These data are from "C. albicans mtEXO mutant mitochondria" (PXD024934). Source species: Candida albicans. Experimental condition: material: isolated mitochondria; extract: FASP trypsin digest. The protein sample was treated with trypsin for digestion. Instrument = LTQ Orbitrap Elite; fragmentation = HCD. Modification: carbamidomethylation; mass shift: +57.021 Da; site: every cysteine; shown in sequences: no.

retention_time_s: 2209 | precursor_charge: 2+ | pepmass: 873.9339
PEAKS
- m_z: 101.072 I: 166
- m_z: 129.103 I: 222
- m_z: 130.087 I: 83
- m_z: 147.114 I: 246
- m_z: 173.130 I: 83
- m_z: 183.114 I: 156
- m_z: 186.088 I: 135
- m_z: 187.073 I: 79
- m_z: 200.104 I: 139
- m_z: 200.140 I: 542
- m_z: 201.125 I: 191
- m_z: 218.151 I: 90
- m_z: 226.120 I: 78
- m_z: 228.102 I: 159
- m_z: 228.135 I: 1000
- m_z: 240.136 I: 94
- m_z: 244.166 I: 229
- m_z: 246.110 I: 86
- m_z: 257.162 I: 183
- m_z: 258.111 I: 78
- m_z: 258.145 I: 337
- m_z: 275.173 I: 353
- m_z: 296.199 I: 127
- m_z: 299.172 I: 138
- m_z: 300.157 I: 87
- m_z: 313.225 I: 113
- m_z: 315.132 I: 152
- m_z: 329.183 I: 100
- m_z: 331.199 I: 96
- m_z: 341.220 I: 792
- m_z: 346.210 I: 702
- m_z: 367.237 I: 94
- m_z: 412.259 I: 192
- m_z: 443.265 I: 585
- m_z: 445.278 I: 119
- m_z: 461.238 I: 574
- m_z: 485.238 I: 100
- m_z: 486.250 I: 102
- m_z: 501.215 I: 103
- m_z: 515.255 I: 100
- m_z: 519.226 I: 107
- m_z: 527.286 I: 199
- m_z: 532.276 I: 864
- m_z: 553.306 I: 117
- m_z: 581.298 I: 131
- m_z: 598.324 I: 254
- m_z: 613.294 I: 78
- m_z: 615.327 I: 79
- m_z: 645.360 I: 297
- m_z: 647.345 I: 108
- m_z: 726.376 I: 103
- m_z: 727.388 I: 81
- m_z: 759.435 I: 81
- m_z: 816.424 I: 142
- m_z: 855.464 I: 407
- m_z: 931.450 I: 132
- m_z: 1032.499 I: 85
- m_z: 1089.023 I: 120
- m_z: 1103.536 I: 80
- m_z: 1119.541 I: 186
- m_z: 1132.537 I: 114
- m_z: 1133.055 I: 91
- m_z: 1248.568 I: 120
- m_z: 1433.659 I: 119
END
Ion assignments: [(346.210, "y3"), (443.265, "y4"), (200.140, "y2-H2O"), (147.114, "y1"), (129.103, "y1-H2O"), (201.125, "b2"), (1119.541, "y11"), (101.072, "imm Q"), (228.102, "int(GST-H2O)"), (183.114, "b2-H2O"), (315.132, "int(GQE)"), (816.424, "b8"), (299.172, "int(IGQ)"), (931.450, "b9"), (296.199, "b3-H2O"), (1248.568, "y12"), (1433.659, "y14"), (329.183, "y3-NH3"), (218.151, "y2"), (246.110, "int(GST)"), (1032.499, "y10"), (130.087, "y1-NH3"), (173.130, "a2")]
Potential peptides:
#1 VTIGQESTDGSTQPQAK - confident
Chemical formula: C71H119N21O30
Calculated mass: 1745.8432 Da
Bonds covered: 11 of 16
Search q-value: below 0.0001
Source protein: RuvB-like helicase 2 (RVB2, Q5AGZ9)
Location: 458-474
Species: Candida albicans
Order not fixed by the main ion series: V1-T2, G4-Q5, G10-Q13